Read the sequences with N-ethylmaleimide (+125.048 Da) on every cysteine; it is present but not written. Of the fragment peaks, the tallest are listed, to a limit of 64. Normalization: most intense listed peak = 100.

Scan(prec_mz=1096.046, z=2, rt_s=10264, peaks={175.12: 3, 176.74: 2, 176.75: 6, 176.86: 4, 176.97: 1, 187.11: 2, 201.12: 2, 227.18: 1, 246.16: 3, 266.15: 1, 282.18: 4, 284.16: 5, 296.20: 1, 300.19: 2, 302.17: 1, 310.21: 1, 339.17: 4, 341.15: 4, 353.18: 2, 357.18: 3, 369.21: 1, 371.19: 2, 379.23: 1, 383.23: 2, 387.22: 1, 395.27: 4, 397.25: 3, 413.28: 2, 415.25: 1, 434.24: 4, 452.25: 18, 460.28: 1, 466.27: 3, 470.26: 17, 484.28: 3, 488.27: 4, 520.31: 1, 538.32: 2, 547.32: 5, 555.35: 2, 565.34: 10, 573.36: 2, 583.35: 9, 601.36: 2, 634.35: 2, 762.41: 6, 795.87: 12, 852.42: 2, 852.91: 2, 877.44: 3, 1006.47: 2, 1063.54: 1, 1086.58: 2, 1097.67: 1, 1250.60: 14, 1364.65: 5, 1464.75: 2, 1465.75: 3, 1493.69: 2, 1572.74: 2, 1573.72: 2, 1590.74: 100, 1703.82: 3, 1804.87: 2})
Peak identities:
175.12 y1 +R
246.16 y2 +A
547.32 y5 +STI
634.35 y6 +S
762.41 y7 +Q
877.44 y8 +D
1006.47 y9 +E
1250.60 y11 +PF
1364.65 y12 +N
1493.69 y13 +E
1590.74 y14 +P
795.87 y14^2
1703.82 y15 +I
852.42 y15^2
1804.87 y16 +T
201.12 b2 +LS
300.19 b3 +V
387.22 b4 +S
488.27 b5 +T
601.36 b6 +I
1572.74 y14-H2O
1573.72 y14-NH3
282.18 b3-H2O
369.21 b4-H2O
470.26 b5-H2O
583.35 b6-H2O
460.28 a5
573.36 a6
187.11 internal SV
284.16 internal STI-H2O
302.17 internal STI
341.15 internal PEN
Candidates, best first:
* LSVSTIPENPFEDQSSTIAR (99%)
Mods: none; Molecular formula: C94H151N25O35; Monoisotopic mass: 2190.0804 Da; Intensity explained: 70%; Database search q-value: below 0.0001; Source protein: Nuclear pore complex protein Nup98-Nup96 (Nup98-96, Q9VCH5); Residues: 813-832; Measured neutral mass: 2190.077 Da; Order not shown by the fragments: L1-S2, P10-F11, S16-I18

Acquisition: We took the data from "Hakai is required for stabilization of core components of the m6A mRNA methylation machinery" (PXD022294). Taxon: Drosophila melanogaster. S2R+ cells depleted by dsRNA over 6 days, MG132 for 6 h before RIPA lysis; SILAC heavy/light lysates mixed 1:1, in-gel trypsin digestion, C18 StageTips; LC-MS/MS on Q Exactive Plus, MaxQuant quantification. Sample details: strain: S2R+; material: cells; genotype: control knockdown (lacZ dsRNA). Digestion was done with trypsin. Spectra were recorded on Q Exactive Plus using HCD fragmentation.